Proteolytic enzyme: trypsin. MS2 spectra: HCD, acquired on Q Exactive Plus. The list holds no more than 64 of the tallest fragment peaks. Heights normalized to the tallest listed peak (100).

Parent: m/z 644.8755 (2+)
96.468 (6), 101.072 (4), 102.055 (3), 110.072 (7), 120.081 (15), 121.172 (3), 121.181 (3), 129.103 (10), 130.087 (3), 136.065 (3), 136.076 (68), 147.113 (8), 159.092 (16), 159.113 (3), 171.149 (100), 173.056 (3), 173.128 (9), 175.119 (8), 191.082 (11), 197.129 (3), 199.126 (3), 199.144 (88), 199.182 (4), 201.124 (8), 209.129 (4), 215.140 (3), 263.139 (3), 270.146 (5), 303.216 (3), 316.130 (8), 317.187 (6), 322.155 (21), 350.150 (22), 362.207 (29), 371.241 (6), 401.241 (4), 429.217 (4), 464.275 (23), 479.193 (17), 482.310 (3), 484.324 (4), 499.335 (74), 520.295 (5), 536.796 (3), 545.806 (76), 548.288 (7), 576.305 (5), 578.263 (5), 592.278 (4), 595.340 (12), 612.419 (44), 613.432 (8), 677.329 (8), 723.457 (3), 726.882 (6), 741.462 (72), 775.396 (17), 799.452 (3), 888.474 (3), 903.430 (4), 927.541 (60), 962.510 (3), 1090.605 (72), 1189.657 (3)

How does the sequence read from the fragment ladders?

Precursor m/z 644.8755, charge 2+, neutral mass 1287.736 Da.

y ions in order from the C-terminus, measured from water plus a proton (19.018):
y1 147.113: +128.095 = K
y2 303.216: +156.103 = R
y4 499.335: +196.119 = tentatively P + V, order unknown
y5 612.419: +113.084 = L/I
y6 741.462: +129.043 = E
y7 927.541: +186.079 = W
y8 1090.605: +163.064 = Y
From the last y ion to the whole peptide (MH+): 198.14 = maybe V + V

Here is the b series, read from the N-terminus and starting from a proton (1.007):
b2 199.144: +198.137 = maybe V + V
b3 362.207: +163.063 = Y
b4 548.288: +186.081 = W
b5 677.329: +129.041 = E

Together the steps give [198.137]YWEL[196.119]RK, with each open stretch written as its mass. L = Leu or Ile.

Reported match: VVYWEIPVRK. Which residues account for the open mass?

The gap of 198.137 is VV, calculated 198.137.
The gap of 196.119 is PV, calculated 196.121.
Whole peptide: calculated 1287.734 Da, measured 1287.736.

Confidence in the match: secure, 99%
Labelled peaks:
147.11 → y1
303.22 → y2
499.34 → y4
612.42 → y5
741.46 → y6
927.54 → y7
464.28 → y7 2+
1090.61 → y8
545.81 → y8 2+
595.34 → y9 2+
199.14 → b2
362.21 → b3
548.29 → b4
677.33 → b5
129.10 → y1-H2O
130.09 → y1-NH3
482.31 → y4-NH3
723.46 → y6-H2O
536.80 → y8-H2O 2+
171.15 → a2
520.30 → a4
197.13 → internal PV
263.14 → internal VY
316.13 → internal WE
322.16 → internal YW-CO
350.15 → internal YW
429.22 → internal WEI
479.19 → internal YWE
578.26 → internal VYWE
592.28 → internal YWEI
102.06 → immonium E
136.08 → immonium Y
159.09 → immonium W